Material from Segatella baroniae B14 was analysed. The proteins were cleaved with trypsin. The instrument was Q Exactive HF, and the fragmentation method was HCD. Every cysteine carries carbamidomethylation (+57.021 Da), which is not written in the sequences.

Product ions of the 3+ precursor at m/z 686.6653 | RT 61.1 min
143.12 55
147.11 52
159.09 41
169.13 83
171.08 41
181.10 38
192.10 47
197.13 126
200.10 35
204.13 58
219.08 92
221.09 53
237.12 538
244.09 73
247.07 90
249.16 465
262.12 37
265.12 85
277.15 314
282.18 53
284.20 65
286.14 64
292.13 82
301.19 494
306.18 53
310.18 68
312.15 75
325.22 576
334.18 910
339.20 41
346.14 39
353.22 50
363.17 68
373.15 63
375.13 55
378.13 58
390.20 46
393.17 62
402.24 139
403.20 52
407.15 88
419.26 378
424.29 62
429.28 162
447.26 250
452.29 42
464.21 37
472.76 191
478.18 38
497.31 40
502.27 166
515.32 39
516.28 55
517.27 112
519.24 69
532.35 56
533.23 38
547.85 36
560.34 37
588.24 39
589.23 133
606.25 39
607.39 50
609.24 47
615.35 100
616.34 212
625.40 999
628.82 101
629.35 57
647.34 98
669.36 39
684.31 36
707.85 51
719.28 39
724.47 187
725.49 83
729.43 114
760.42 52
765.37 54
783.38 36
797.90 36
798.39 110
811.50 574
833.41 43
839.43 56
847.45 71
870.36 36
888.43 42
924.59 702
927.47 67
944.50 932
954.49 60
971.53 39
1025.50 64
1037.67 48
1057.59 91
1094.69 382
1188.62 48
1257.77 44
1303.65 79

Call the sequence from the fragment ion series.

The precursor sits at m/z 686.6653 with charge 3+, so the neutral mass is 2056.974 Da.

Here is the y series, read from the C-terminus and starting from water plus a proton (19.018):
y1 147.11: +128.09 = K
y3 390.20: +243.09 = a mass that would fit D + Q, or E + N, or G + W
y4 519.24: +129.04 = E
y5 647.34: +128.10 = K
y6 760.42: +113.08 = L/I
y7 847.45: +87.03 = S
y8 944.50: +97.05 = P
y9 1057.59: +113.09 = L/I
y10 1188.62: +131.03 = M
y11 1303.65: +115.03 = D
From the final y ion to the full peptide (MH+): 754.33 = an unassigned stretch

The b ions, taken from the N-terminus, build up from a proton (1.007):
b2 265.12: +264.11 = a mass that would fit T + Y
b3 393.17: +128.05 = Q
b4 464.21: +71.04 = A
b ion 870.36: +406.15 = an unassigned stretch

Between the cleavages of b 464.21 and y 1303.65, by the precursor mass: 291.13 = a mass that would fit Q + Y

The steps fix {264.11}QA{291.13}DMLPSLKE{243.09}K, where a mass stands for residues that they leave open. Read L as L or I.

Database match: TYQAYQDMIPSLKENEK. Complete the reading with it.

264.11 = TY (calculated 264.111)
291.13 = YQ (calculated 291.122)
243.09 = NE (calculated 243.086)
Total: 2056.978 Da calculated, 2056.974 Da from the precursor.

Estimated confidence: very strong
Explained peaks: 147.11 = y1; 237.12 = a2; 265.12 = b2; 363.17 = YQA internal; 390.20 = y3; 393.17 = b3; 407.15 = YQD internal; 464.21 = b4; 472.76 = y8 2+; 519.24 = y4; 647.34 = y5; 669.36 = PSLKEN internal; 707.85 = y12-NH3 2+; 760.42 = y6; 797.90 = y13 2+; 833.41 = y14 2+; 847.45 = y7; 870.36 = b7; 888.43 = y15-H2O 2+; 927.47 = y8-NH3; 944.50 = y8; 1057.59 = y9; 1188.62 = y10; 1303.65 = y11
Probable co-eluting peptide: IYGILSVPVKPGK, charge 2, m/z 685.92; its peaks: 204.13 = y2; 277.15 = b2; 301.19 = y3; 334.18 = b3; 429.28 = y4; 447.26 = b4; 560.34 = b5; 625.40 = y6; 724.47 = y7; 811.50 = y8; 924.59 = y9; 1037.67 = y10; 1094.69 = y11